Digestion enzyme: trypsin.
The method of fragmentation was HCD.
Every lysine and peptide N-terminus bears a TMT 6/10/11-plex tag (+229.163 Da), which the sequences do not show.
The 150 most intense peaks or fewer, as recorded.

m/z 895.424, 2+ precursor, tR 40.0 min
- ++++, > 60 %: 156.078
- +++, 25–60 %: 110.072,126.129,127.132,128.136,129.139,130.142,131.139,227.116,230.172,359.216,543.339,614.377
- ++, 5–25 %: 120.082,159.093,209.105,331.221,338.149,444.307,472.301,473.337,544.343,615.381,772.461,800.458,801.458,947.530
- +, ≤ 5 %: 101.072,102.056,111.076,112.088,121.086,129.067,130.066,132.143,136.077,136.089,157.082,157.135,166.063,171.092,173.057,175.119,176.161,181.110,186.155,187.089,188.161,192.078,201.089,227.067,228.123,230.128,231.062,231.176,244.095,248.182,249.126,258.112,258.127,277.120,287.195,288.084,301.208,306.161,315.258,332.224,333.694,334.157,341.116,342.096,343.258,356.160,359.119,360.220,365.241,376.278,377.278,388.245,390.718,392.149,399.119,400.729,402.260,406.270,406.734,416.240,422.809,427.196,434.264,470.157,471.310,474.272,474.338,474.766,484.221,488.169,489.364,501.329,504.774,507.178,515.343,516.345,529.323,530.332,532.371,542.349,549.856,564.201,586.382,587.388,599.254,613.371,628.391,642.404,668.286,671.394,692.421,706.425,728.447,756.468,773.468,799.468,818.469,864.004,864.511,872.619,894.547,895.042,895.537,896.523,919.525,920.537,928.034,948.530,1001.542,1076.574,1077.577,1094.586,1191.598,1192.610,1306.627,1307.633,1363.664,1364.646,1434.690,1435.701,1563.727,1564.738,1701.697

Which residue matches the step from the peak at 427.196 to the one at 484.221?
Peak-to-peak difference 57.025; matches glycine (G), residue mass 57.021.

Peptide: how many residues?
Number of residues: 14.

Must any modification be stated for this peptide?
None.

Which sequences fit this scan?
#1 ELAAWFEDDGAEAH: 99%

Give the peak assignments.
156.08: y1
110.07: imm(H)
614.38: b4
128.14: reporter ion
129.14: reporter ion
543.34: b3
127.13: reporter ion
130.14: reporter ion
131.14: reporter ion
126.13: reporter ion
230.17: intact tag
227.12: y2
359.22: b1
800.46: b5
472.30: b2
120.08: imm(F)
615.38: b4 isotope
159.09: imm(W)
331.22: a1
772.46: a5
947.53: b6
209.11: y2-18
544.34: b3 isotope
801.46: b5 isotope
444.31: a2
338.15: y3-18
515.34: a3
484.22: y5
157.08: y1 isotope
277.12: internal FE
102.06: imm(E)
948.53: b6 isotope
1076.57: b7
586.38: a4
356.16: y3
1306.63: b9
773.47: a5 isotope
360.22: b1 isotope
288.08: internal DDG
231.18: intact tag isotope
129.07: internal GA
1192.61: b8 isotope
392.15: internal FED
507.18: internal FEDD
1191.60: b8
244.10: internal DGA
101.07: internal GA-28
111.08: imm(H) isotope
201.09: internal AE
258.13: internal AW
1307.63: b9 isotope
1077.58: b7 isotope
258.11: internal GAE
1434.69: b11
306.16: internal WF-28
249.13: internal FE-28
173.06: internal DG
121.09: imm(F) isotope
334.16: internal WF
132.14: reporter ion isotope
516.35: a3 isotope
427.20: y4
1564.74: b12 isotope
1563.73: b12
587.39: a4 isotope
1435.70: b11 isotope
231.06: internal DD
332.22: a1 isotope